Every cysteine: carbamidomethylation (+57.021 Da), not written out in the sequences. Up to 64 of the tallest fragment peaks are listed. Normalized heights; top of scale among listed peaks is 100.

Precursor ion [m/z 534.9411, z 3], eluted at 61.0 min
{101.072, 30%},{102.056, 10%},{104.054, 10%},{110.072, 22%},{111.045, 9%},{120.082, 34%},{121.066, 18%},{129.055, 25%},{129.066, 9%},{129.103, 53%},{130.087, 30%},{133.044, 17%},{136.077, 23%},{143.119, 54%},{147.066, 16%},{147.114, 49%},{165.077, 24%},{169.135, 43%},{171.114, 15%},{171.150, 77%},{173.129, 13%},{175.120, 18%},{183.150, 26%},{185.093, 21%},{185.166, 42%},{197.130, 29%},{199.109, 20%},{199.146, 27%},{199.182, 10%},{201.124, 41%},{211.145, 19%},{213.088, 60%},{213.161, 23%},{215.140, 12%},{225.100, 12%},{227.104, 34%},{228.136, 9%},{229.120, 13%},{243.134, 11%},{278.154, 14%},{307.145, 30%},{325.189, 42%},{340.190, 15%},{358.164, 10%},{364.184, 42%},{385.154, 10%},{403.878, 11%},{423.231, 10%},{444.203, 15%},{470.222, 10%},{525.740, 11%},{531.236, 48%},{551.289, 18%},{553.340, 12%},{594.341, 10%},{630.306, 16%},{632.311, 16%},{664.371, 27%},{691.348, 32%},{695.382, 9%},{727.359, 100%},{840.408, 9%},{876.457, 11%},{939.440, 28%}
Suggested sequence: LPQ(deam)PVQPDPVSHCK (secure)
Mass error: +8.9 ppm
Matched intensity: 43%
Protein match: Integrin beta-1 (ITGB1, P05556)
Protein's organism: Homo sapiens
Ion assignments:
{101.072, 30%} "immonium Q",{102.056, 10%} "unknown",{104.054, 10%} "unknown",{110.072, 22%} "immonium H",{111.045, 9%} "unknown",{120.082, 34%} "unknown",{121.066, 18%} "unknown",{129.055, 25%} "unknown",{129.066, 9%} "unknown",{129.103, 53%} "y1-H2O+",{130.087, 30%} "y1-NH3+",{133.044, 17%} "immonium C(cam)",{136.077, 23%} "unknown",{143.119, 54%} "unknown",{147.066, 16%} "unknown",{147.114, 49%} "y1+",{165.077, 24%} "unknown",{169.135, 43%} "unknown",{171.114, 15%} "unknown",{171.150, 77%} "unknown",{173.129, 13%} "unknown",{175.120, 18%} "unknown",{183.150, 26%} "a2+",{185.093, 21%} "unknown",{185.166, 42%} "unknown",{197.130, 29%} "unknown",{199.109, 20%} "unknown",{199.146, 27%} "unknown",{199.182, 10%} "unknown",{201.124, 41%} "unknown",{211.145, 19%} "b2+",{213.088, 60%} "unknown",{213.161, 23%} "unknown",{215.140, 12%} "unknown",{225.100, 12%} "unknown",{227.104, 34%} "unknown",{228.136, 9%} "unknown",{229.120, 13%} "unknown",{243.134, 11%} "unknown",{278.154, 14%} "unknown",{307.145, 30%} "y2+",{325.189, 42%} "internal-PVQ",{340.190, 15%} "b3+",{358.164, 10%} "unknown",{364.184, 42%} "y6++",{385.154, 10%} "unknown",{403.878, 11%} "unknown",{423.231, 10%} "unknown",{444.203, 15%} "y3+",{470.222, 10%} "y8++",{525.740, 11%} "y9-NH3++",{531.236, 48%} "y4+",{551.289, 18%} "internal-PQ(deam)PVQ",{553.340, 12%} "unknown",{594.341, 10%} "unknown",{630.306, 16%} "y5+",{632.311, 16%} "y11++",{664.371, 27%} "b6+",{691.348, 32%} "unknown",{695.382, 9%} "unknown",{727.359, 100%} "y6+",{840.408, 9%} "unknown",{876.457, 11%} "b8+",{939.440, 28%} "y8+"

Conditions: Species of origin: Homo sapiens. Conditions of this sample: method: Q Exactive, LC-MS/MS. Proteins were subjected to digestion with trypsin. Ion dissociation was performed by HCD.